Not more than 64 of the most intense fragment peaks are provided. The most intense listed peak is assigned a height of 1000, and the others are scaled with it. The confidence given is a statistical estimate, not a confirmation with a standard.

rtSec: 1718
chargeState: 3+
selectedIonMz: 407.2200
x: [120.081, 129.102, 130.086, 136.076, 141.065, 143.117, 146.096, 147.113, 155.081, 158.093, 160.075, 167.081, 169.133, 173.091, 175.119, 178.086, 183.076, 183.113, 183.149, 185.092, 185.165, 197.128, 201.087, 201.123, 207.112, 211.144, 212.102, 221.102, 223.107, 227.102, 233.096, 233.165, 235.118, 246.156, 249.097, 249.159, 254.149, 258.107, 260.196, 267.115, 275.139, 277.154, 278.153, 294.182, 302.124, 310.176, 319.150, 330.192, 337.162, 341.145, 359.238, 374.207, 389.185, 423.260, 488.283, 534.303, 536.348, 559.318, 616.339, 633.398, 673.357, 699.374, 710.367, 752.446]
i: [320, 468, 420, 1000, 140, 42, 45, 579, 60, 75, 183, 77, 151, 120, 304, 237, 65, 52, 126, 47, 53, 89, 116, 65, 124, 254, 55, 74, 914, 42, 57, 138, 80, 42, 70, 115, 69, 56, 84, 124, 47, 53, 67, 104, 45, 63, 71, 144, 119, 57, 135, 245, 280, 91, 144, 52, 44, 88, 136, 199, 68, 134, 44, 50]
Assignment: SYAQHPLYIK
Reliability: 0.98
Modified residues: none
Matched intensity: 44%
Cleavages seen: 5 of 9
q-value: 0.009
Source protein: Ferrochelatase (hemH, B4F1Q1)
Taxon: Proteus mirabilis
Neutral mass: 1218.638 Da
Order taken from the database: S1-H5
Annotated peaks:
129.102 → y1-H2O
130.086 → y1-NH3
136.076 → imm Y
147.113 → y1
223.107 → a2
233.096 → b2-H2O
260.196 → y2
337.162 → internal AQH
374.207 → internal PLY
423.260 → y3
536.348 → y4
633.398 → y5

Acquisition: Species listed for the study: Candida albicans and Proteus mirabilis HI4320. Recorded for this sample: strain: HI4320; medium: KBM cell culture medium; treatment: none (unconditioned medium); time: 5 h. Protein cleavage by trypsin. Mass spectrometer used: Q Exactive HF.